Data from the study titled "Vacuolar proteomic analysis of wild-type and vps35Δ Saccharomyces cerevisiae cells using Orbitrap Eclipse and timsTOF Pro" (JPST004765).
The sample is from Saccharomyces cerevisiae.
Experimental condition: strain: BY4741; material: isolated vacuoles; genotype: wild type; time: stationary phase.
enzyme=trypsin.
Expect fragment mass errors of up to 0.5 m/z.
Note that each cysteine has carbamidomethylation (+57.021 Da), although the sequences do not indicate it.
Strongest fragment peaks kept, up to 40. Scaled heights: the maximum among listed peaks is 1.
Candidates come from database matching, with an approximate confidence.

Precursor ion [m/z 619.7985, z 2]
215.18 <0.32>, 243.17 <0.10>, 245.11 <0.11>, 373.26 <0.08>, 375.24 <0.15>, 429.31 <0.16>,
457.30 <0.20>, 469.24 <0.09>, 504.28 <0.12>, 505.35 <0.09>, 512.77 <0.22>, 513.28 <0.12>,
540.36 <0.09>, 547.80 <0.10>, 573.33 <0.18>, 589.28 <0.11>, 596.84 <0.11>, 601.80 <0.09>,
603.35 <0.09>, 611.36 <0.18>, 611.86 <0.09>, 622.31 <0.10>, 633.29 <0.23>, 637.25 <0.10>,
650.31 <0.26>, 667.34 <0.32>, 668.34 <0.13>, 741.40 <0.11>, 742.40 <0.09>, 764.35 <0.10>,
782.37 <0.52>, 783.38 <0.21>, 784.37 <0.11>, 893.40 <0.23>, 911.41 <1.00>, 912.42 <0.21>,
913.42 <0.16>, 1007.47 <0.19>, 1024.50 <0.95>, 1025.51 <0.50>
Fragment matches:
215.18,b_2
243.17,y_2-H2O
375.24,y_3
429.31,a_4
457.30,b_4
504.28,y_4
512.77,y_8++
650.31,y_5-NH3
667.34,y_5
668.34,y_5 isotope
764.35,y_6-H2O
782.37,y_6
783.38,y_6 isotope
893.40,y_7-H2O
911.41,y_7
912.42,y_7 isotope
1007.47,y_8-NH3
1024.50,y_8
1025.51,y_8 isotope
Candidate peptides:
1) TIIEDYENNK [0.99]
Molecular formula: C53H83N13O21
Calculated monoisotopic mass: 1237.5826 Da
Precursor error: -0.2 ppm
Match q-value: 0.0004
Neutral mass: 1237.582 Da
Specificity: one end was not made by the enzyme